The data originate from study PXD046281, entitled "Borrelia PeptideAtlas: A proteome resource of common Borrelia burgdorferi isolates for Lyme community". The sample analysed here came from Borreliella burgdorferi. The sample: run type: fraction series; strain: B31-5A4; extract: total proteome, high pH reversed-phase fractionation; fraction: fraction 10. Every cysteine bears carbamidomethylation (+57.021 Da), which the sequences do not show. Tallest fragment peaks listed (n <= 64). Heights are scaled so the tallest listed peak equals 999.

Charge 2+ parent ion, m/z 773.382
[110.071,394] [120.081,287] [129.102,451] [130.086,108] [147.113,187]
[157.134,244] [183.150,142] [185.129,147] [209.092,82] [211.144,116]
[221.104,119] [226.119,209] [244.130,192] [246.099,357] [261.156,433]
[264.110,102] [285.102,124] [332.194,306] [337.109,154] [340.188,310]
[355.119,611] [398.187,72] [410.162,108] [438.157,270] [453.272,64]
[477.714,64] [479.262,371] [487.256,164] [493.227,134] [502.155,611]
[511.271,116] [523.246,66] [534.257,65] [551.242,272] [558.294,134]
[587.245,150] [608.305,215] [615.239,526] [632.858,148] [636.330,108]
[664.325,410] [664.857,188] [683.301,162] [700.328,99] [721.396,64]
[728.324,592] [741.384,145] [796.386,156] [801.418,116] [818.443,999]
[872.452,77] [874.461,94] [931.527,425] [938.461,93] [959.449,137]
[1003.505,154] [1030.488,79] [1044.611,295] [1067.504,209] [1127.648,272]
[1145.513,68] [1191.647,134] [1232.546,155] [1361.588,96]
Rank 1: GCHM[+15.9949]ILPIEFANK
Confidence: 0.99
Mods: oxidation on M4
Chemical formula: C68H108N18O19S2
Calculated monoisotopic mass: 1544.7480 Da
Intensity explained: 81%
Cleavages seen: 11 of 12
Measured neutral mass: 1544.749 Da
Order not shown by the fragments: G1-C2
Peak identities: 818.443 -> y7 | 355.119 -> b3 | 502.155 -> b4 | 728.324 -> b6 | 615.239 -> b5 | 129.102 -> y1-H2O | 261.156 -> y2 | 931.527 -> y8 | 664.325 -> b6-CH4SO | 110.071 -> imm H | 479.262 -> y4 | 340.188 -> int(PIE) | 332.194 -> y3 | 1044.611 -> y9 | 120.081 -> imm F | 1127.648 -> y10-CH4SO | 551.242 -> b5-CH4SO | 438.157 -> b4-CH4SO | 608.305 -> y5 | 1067.504 -> b9 | 244.130 -> y2-NH3 | 664.857 -> y11^2 | 147.113 -> y1 | 487.256 -> int(PIEF) | 1003.505 -> b9-CH4SO | 337.109 -> b3-H2O | 587.245 -> a5 | 632.858 -> y11-CH4SO^2 | 741.384 -> p-CH4SO^2 | 183.150 -> int(LP-CO) | 558.294 -> int(PIEFA) | 1191.647 -> y10 | 285.102 -> int(HM[+15.9949]) | 511.271 -> int(HM[+15.9949]IL) | 211.144 -> int(LP) | 801.418 -> y7-NH3 | 130.086 -> y1-NH3 | 700.328 -> b12^2 | 874.461 -> b8-CH4SO | 938.461 -> b8 | 398.187 -> int(HM[+15.9949]I) | 534.257 -> b9^2 | 453.272 -> int(LPIE) | 721.396 -> y6